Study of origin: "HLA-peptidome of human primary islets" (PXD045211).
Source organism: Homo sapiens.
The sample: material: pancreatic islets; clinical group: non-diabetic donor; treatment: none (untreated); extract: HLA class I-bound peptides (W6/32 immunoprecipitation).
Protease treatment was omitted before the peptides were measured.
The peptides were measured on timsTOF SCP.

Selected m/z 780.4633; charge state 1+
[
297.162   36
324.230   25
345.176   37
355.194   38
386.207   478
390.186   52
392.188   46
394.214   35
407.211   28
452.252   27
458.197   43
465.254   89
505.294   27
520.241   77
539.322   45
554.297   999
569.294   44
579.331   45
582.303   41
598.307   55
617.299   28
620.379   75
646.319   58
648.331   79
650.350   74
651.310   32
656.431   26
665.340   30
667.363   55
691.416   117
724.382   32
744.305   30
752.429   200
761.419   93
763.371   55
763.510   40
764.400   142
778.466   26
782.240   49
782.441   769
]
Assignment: LLPAPGAAA (more likely than not); alternatively LLPPQAAA (less likely)
Different peptides fit this precursor.
Measured neutral mass: 779.456 Da
Annotated peaks (top candidate): 297.162 [internal APGA] | 324.230 [b_3] | 386.207 [y_5] | 394.214 [internal PAPGA] | 465.254 [internal PAPGAA] | 554.297 [y_7] | 620.379 [b_7] | 691.416 [b_8]